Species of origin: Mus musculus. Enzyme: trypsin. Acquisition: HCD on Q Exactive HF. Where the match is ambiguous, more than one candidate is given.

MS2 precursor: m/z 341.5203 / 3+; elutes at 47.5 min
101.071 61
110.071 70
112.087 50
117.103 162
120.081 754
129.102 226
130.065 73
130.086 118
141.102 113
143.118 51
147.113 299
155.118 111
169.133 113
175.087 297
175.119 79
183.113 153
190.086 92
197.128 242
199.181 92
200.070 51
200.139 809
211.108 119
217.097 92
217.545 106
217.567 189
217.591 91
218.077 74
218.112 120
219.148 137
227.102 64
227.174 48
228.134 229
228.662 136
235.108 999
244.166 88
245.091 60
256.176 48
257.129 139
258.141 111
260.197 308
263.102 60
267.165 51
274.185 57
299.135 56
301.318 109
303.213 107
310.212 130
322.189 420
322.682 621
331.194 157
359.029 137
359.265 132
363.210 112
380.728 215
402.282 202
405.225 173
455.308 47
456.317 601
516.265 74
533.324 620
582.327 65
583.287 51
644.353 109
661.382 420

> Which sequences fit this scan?
DFVQMVRK 99%

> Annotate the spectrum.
{"imm Q": 101.071, "imm R-NH3": 112.087, "imm F": 120.081, "y1-H2O": 129.102, "y1-NH3": 130.086, "y1": 147.113, "internal VQ-CO": 200.139, "internal VQ": 228.134, "a2": 235.108, "b2-H2O": 245.091, "internal VR": 256.176, "b2": 263.102, "y4++": 267.165, "y2": 303.213, "y5-NH3++": 322.682, "y5++": 331.194, "y6++": 380.728, "y3": 402.282, "y4": 533.324, "y5-NH3": 644.353, "y5": 661.382}

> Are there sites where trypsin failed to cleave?
Missed cleavages: 1; C-terminal to R7.

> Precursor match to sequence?
Calculation gives m/z 341.5199, hence an error of +1.2 ppm.

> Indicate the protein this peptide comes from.
Ubiquitin-associated and SH3 domain-containing protein B (Ubash3b, Q8BGG7), residues 586 to 593.